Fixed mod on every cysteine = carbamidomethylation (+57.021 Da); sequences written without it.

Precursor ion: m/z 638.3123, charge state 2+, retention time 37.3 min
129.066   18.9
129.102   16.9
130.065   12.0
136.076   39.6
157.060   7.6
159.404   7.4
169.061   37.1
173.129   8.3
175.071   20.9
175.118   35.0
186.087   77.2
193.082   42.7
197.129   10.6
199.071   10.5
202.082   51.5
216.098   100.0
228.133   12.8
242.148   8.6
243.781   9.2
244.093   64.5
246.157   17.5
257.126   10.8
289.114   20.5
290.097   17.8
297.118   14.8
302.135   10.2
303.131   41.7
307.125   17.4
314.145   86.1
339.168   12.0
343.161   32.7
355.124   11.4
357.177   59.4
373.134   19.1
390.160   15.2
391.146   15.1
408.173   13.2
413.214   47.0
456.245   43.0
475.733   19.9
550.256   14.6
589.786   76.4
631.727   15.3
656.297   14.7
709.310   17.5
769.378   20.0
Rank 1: GQQVDQLVTNSS (high, 99%)
Elemental formula: C51H86N16O22; Monoisotopic mass: 1274.6103 Da; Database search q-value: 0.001; Source protein: Chromosome partition protein Smc (smc, P9WGF3); Protein positions: 1194-1205; Species: Mycobacterium tuberculosis; Residues the ladder does not order: G1-Q2, D5-Q6
Assigned peaks: b(2)-NH3 at 169.061; y(2)-H2O at 175.071; b(2) at 186.087; y(2) at 193.082; y(3)-H2O at 289.114; y(3)-NH3 at 290.097; b(3)-NH3 at 297.118; internal TNS at 303.131; y(3) at 307.125; b(3) at 314.145; internal QVD at 343.161; internal DQL at 357.177; y(4)-H2O at 390.160; y(4)-NH3 at 391.146; y(4) at 408.173; b(4) at 413.214; internal VDQL at 456.245; b(6) at 656.297; b(7) at 769.378

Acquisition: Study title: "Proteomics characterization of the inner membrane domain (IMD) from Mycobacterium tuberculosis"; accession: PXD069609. Biological source: Mycobacterium tuberculosis TBR27. Membrane fractions pelleted, SDS-PAGE short run, in-gel trypsin digestion; nanoLC on C18 column, 150 min gradient, Q Exactive DDA, HCD. Sample details: material: inner membrane domain fraction; medium: Middlebrook 7H9 with OADC. Digestion enzyme: trypsin. The experiment used Q Exactive as its mass spectrometer.